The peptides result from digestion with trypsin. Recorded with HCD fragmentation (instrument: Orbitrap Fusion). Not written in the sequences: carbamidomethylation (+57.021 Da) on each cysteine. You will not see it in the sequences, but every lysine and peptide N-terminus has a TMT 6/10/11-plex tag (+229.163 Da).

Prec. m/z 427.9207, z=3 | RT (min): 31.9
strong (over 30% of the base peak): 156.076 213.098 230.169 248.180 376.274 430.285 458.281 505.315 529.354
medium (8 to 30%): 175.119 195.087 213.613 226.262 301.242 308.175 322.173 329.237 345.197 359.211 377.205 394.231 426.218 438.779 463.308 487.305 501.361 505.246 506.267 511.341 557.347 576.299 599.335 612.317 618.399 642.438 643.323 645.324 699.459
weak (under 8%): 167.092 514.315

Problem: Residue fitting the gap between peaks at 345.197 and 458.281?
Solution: Between the peaks lies a gap of 113.084, matching leucine or isoleucine (L/I), for which the residue mass is 113.084.

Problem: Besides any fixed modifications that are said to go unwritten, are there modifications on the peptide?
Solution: No, nothing to report.

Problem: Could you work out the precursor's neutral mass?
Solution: 1280.740 Da, found by subtracting 1.00728 from the m/z and multiplying the difference by 3.

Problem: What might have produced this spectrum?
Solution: DLVLSVHNR (secure, 98%)

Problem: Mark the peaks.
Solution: 175.119 = y1, 426.218 = y3, 213.613 = y3^2+, 612.317 = y5, 345.197 = b1, 458.281 = b2, 557.347 = b3, 430.285 = a2, 529.354 = a3, 230.169 = intact tag

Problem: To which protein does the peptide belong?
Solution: Spliceosome associated factor 3, U4/U6 recycling protein (SART3, Q15020), residues 362 to 370.

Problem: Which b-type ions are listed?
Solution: b1, b2 and b3.